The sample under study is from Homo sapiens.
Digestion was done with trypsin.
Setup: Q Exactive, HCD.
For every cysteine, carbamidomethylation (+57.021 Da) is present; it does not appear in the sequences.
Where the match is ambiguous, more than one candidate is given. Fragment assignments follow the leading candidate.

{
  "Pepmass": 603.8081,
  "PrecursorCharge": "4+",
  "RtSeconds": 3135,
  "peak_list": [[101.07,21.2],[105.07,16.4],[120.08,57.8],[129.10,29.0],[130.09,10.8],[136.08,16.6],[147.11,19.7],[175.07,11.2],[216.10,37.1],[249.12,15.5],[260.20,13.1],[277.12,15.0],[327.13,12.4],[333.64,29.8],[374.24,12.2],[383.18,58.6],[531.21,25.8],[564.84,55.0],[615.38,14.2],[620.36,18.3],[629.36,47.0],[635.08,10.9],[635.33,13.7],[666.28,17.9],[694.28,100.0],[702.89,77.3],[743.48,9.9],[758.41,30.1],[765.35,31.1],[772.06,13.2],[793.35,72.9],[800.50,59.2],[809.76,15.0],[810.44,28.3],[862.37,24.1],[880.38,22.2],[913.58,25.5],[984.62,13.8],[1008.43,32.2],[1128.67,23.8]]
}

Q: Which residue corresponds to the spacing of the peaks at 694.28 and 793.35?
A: Gap: 99.07 | Match: valine (V) | Residue mass: 99.07

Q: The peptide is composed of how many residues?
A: A total of 22 residues.

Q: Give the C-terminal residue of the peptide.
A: Lysine, written K.

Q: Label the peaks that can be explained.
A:
Imm-Q	101.07
Imm-F	120.08
y1-H2O	129.10
y1-NH3	130.09
Imm-Y	136.08
y1	147.11
a2	175.07
internal-SQ	216.10
internal-FE-CO	249.12
y2	260.20
internal-FE	277.12
y3	374.24
b5	531.21
y11++	564.84
y5	615.38
y12-H2O++	620.36
y12++	629.36
a6	666.28
b6	694.28
y13++	702.89
y6	743.48
y14-NH3++	758.41
a7	765.35
b7	793.35
y7	800.50
y15++	810.44
b8-H2O	862.37
b8	880.38
y8	913.58
y9	984.62
b9	1008.43
y11	1128.67

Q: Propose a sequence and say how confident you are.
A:
1. DSGRDYVSQFEGSALGKQLNLK: 99%